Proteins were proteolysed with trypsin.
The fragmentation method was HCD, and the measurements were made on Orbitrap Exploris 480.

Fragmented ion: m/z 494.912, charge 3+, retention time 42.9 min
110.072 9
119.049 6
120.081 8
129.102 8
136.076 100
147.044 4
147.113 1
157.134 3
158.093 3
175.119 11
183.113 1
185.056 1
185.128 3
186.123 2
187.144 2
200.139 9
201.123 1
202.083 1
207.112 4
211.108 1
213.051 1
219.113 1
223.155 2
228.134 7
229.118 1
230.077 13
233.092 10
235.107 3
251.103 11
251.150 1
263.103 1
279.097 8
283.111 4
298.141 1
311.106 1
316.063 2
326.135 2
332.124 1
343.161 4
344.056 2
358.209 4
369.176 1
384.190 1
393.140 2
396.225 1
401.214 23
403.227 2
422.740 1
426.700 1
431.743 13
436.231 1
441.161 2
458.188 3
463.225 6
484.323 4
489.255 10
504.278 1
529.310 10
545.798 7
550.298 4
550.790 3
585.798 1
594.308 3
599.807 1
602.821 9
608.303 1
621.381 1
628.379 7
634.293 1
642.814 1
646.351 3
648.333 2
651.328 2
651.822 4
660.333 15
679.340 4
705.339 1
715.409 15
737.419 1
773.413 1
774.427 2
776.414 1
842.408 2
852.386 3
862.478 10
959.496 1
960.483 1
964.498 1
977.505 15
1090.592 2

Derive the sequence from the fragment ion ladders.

The 3+ precursor at m/z 494.912 corresponds to a neutral mass of 1481.714 Da.

The y series is read from the C-terminus and starts from water plus a proton (19.018):
y1 175.119: +156.101 = R
y3 401.214: +226.095 = a mass that would fit E + P
y4 529.310: +128.096 = K
y5 628.379: +99.069 = V
y6 715.409: +87.030 = S
y7 862.478: +147.069 = F
y8 977.505: +115.027 = D
y9 1090.592: +113.087 = L/I
Subtract the last y ion from the whole peptide (MH+): 392.13 = an unresolved gap

b ladder, starting at 1.007 for a proton, read from the N-terminus:
b2 279.097: +278.090 = a mass that would fit D + Y, or F + M, or M + M(+15.99)
b3 393.140: +114.043 = N

Putting the steps together: [278.090]NLDFSVK[226.095]R. This is not a full sequence. L is written for L/I.

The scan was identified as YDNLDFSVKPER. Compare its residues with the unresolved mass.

278.090: YD, 278.090 by calculation
226.095: PE, 226.095 by calculation
The peptide's calculated mass is 1481.715 Da.

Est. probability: 99%
Fragment assignments:
mz,ion
136.076,imm(Y)
401.214,y3
660.333,y11^2
715.409,y6
977.505,y8
230.077,internal DN
431.743,y7^2
251.103,a2
175.119,y1
862.478,y7
529.310,y4
489.255,y8^2
602.821,y10^2
200.139,internal NL-CO
120.081,imm(F)
279.097,b2
628.379,y5
545.798,y9^2
228.134,internal NL
651.822,y11-NH3^2
207.112,internal FS-CO
343.161,internal DNL
358.209,y6^2
158.093,y1-NH3
594.308,y10-NH3^2
235.107,internal FS
458.188,internal DNLD
393.140,b3
1090.592,y9
651.328,y11-H2O^2
229.118,internal LD
384.190,y3-NH3
959.496,y8-H2O
263.103,internal DF
202.083,internal DN-CO
422.740,y7-H2O^2
960.483,y8-NH3
201.123,internal LD-CO
Likely also present: M(+15.99)YEFLDR, charge 2, m/z 495.22; its peaks: b2 311.106, y3 403.227, y4 550.298, y5 679.340, y6 842.408